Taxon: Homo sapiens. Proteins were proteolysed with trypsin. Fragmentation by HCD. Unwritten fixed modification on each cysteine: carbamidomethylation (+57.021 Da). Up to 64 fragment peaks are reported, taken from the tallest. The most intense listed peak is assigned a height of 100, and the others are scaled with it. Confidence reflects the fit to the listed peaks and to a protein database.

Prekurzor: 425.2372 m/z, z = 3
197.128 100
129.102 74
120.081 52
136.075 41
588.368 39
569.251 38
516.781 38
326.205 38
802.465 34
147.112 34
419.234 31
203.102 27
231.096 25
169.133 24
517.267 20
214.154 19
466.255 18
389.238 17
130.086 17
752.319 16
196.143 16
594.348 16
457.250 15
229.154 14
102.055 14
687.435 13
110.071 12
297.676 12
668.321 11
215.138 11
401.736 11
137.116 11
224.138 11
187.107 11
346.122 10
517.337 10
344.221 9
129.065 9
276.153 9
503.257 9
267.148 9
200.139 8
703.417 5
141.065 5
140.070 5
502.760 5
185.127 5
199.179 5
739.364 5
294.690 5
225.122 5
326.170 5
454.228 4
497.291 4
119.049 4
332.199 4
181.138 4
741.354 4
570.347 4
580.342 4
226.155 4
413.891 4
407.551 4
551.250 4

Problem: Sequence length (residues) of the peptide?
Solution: Number of residues: 11.

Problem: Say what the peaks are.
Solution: 102.055 imm(E) | 129.102 y1-18 | 130.086 y1-17 | 147.112 y1 | 214.154 a2 | 224.138 b2-18 | 225.122 b2-17 | 276.153 y2 | 294.690 y5^2 | 326.170 b3-17 | 344.221 y6^2 | 346.122 int. TED | 389.238 y3 | 401.736 y7^2 | 419.234 prec-18^3 | 454.228 b4-18 | 457.250 y8-18^2 | 466.255 y8^2 | 516.781 y9^2 | 517.337 y4 | 569.251 b5-18 | 588.368 y5 | 668.321 b6-18 | 687.435 y6 | 739.364 b7-18 | 802.465 y7

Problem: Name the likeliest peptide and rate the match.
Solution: QLTEDVAKLEK
Confidence in the match: very strong
Alternatives: none close

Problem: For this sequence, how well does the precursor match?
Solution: Calculation gives m/z 425.2381, hence an error of -2.2 ppm.

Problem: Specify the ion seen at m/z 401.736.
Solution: The peak at m/z 401.736 belongs to y7^2, i.e. the last 7 residues (DVAKLEK), charge 2+.